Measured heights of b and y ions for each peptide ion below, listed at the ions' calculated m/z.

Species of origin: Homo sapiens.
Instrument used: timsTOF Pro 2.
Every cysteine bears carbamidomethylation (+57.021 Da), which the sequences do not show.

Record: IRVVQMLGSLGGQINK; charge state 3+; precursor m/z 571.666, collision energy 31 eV
261.16/50(y2) 468.33/80(b4) 502.30/56(y4) 559.32/60(y5) 596.39/24(b5)
616.34/98(y6) 727.43/30(b6) 729.43/54(y7) 800.45/100(y15 2+) 816.46/96(y8)
840.51/74(b7) 873.48/48(y9) 984.57/22(b9)

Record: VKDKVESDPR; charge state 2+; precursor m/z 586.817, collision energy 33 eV
272.17/100(y2) 603.27/27(y5) 699.40/49(b6) 702.34/53(y6) 945.46/65(y8)

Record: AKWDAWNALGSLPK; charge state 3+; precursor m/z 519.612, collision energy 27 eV
244.17/27(y2) 386.22/14(b3) 493.28/77(y9 2+) 501.25/72(b4) 501.30/88(y5)
572.28/51(b5) 614.39/56(y6) 685.42/13(y7) 758.36/100(b6) 872.40/31(b7)
943.44/51(b8)

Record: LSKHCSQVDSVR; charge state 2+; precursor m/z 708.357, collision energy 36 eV
329.22/48(b3) 361.22/41(y3) 476.25/20(y4) 626.31/45(b5) 703.37/46(y6)
790.41/18(y7) 950.44/57(y8) 1087.49/100(y9)

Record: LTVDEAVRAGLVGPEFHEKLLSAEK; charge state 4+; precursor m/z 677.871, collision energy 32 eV
215.14/26(b2) 347.19/52(y3) 442.75/100(b8 2+) 459.27/39(y8 2+) 527.80/9(y9 2+)
660.39/9(y6) 714.38/62(y12 2+) 728.38/10(b7) 742.89/54(y13 2+) 788.49/19(y7)
917.53/9(y8) 1201.66/40(y10) 1427.75/9(y12)

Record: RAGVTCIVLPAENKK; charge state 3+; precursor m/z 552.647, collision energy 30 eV
285.17/19(b3) 323.16/20(b6 2+) 343.70/6(y6 2+) 379.70/22(b7 2+) 384.24/15(b4)
389.25/42(y3) 429.24/25(b8 2+) 485.28/36(b5) 518.29/24(y4) 589.33/30(y5)
645.31/100(b6) 686.38/50(y6) 686.39/86(y12 2+) 758.40/41(b7) 799.47/44(y7)
857.47/62(b8) 898.54/25(y8) 970.55/43(b9)